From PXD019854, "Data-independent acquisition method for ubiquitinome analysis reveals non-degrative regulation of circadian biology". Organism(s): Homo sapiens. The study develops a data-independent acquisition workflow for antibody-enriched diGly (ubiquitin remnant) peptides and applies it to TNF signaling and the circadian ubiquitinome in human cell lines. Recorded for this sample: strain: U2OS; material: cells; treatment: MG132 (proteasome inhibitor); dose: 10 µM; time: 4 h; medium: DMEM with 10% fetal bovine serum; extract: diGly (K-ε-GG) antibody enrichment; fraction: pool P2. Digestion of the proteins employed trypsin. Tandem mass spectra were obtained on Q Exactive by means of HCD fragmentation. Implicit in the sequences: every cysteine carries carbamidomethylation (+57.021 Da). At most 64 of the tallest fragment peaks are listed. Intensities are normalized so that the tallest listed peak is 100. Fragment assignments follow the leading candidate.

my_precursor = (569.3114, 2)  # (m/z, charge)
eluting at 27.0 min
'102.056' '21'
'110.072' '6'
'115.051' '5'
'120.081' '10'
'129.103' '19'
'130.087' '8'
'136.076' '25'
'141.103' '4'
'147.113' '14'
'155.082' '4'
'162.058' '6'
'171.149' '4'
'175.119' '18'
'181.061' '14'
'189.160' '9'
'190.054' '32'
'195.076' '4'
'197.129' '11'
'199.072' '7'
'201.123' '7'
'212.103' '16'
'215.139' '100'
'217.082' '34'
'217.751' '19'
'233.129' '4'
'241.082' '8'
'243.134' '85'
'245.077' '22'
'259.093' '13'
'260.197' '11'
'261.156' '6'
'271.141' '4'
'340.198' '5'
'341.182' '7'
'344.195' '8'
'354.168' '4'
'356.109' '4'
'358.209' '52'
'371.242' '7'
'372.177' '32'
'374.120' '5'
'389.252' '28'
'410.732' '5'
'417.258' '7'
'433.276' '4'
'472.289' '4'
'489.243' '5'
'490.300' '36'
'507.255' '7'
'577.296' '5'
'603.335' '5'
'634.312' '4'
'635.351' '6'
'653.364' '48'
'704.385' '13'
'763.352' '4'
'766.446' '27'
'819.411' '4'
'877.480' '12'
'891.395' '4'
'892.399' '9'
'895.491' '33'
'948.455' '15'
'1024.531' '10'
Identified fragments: 102.056 imm(E), 129.103 y1-H2O, 130.087 y1-NH3, 136.076 imm(Y), 147.113 y1, 215.139 a2, 241.082 int(EE-H2O), 243.134 b2, 259.093 int(EE), 344.195 int(TK[+114.0429]), 354.168 b3-H2O, 371.242 y2-H2O, 372.177 b3, 389.252 y2, 472.289 y3-H2O, 489.243 int(YTK[+114.0429]-H2O), 490.300 y3, 507.255 int(YTK[+114.0429]), 635.351 y4-H2O, 653.364 y4, 766.446 y5, 877.480 y6-H2O, 895.491 y6, 1024.531 y7
Best match: LEELYTK[+114.0429]K (firm)
Modified residues: a diglycine remnant of ubiquitin on K7
Formula: C51H84N12O17
Calculated monoisotopic mass: 1136.6077 Da
Error: +0.4 ppm
Explained intensity: 58%
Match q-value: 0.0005
Protein match: 26S proteasome non-ATPase regulatory subunit 13 (PSMD13, Q9UNM6)
Residues whose order the peaks leave open: none